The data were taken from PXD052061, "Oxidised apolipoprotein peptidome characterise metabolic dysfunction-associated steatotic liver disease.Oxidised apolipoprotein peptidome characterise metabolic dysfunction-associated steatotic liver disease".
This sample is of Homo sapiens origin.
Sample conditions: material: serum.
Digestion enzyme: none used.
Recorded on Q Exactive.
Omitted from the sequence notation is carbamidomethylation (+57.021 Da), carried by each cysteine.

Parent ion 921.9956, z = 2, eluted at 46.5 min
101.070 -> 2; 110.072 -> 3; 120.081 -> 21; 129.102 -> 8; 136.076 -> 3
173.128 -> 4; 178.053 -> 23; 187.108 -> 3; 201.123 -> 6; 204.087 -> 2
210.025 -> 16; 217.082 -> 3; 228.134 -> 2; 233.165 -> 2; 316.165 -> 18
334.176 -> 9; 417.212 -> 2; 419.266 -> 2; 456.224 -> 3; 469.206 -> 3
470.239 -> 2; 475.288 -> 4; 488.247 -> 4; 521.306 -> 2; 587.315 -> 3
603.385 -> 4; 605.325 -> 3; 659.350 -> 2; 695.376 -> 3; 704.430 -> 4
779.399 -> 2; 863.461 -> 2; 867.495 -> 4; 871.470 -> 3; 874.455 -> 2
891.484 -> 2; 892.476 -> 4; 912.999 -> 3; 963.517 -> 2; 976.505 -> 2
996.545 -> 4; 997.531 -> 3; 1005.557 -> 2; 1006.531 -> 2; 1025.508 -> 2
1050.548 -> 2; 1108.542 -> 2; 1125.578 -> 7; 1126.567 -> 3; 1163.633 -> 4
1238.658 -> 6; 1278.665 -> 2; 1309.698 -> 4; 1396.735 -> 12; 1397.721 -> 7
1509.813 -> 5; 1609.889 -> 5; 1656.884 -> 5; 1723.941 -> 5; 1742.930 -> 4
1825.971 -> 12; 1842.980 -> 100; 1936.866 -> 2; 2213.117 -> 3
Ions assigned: y4 475.288 | y5 603.385 | y6 704.430 | y7 867.495 | y8 996.545 | y9 1125.578 | y10 1238.658 | y11 1309.698 | y12 1396.735 | y13 1509.813 | y14 1656.884 | b2 187.108 | b3 334.176 | b6 605.325 | b9 976.505 | b14 1609.889 | b15 1723.941 | y2-NH3 217.082 | y9-NH3 1108.542 | y15-H2O(2+) 863.461 | b3-H2O 316.165 | b6-H2O 587.315 | p-H2O(2+) 912.999 | p 1842.980 | internal YTKK 521.306 | imm. F 120.081 | imm. Y 136.076
Candidate: VSFLSALEEYTKKLNT
How sure: secure, 99%
Runners-up: none found
Modified residues: none | Chemical formula: C84H135N19O27 | Matched intensity: 62% | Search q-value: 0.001 | Measured neutral mass: 1841.977 Da | Order taken from the database: V1-S2, K13-L14